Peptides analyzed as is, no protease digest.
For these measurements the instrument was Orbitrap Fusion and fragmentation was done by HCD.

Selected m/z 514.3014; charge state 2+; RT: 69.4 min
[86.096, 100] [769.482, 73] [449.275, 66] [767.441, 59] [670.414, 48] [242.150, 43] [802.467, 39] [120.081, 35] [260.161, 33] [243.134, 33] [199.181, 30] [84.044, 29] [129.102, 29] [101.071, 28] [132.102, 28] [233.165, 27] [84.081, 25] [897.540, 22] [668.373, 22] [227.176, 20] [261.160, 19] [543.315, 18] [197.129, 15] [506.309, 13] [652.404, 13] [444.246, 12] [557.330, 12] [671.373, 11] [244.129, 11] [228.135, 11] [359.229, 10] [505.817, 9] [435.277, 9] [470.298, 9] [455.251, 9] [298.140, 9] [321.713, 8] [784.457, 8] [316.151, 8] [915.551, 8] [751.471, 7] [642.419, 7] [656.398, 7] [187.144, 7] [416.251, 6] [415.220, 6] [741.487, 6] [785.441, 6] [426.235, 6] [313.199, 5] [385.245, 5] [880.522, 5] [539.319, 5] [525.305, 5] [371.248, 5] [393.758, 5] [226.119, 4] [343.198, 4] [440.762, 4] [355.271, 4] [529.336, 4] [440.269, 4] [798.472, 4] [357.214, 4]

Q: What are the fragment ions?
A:
| m/z | ion |
|---|---|
| 86.096 | imm. L/I |
| 670.414 | b6 |
| 120.081 | imm. F |
| 243.134 | y2-H2O |
| 84.044 | imm. E-H2O |
| 132.102 | y1 |
| 233.165 | a2 |
| 668.373 | y6 |
| 261.160 | b2 |
| 455.251 | y4 |
| 313.199 | internal-VGR |
| 880.522 | y8 |
| 440.762 | y8++ |

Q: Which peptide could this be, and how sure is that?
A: FLVGRPPEL
Reliability: secure, 99%
Probable second peptide in the scan: LLKDSIVQL/2 at m/z 514.82, with b2 227.176, y2 260.161, b3 355.271, y3 359.229, b4 470.298, b5 557.330, b7 769.482, y7 802.467, b8 897.540, y8 915.551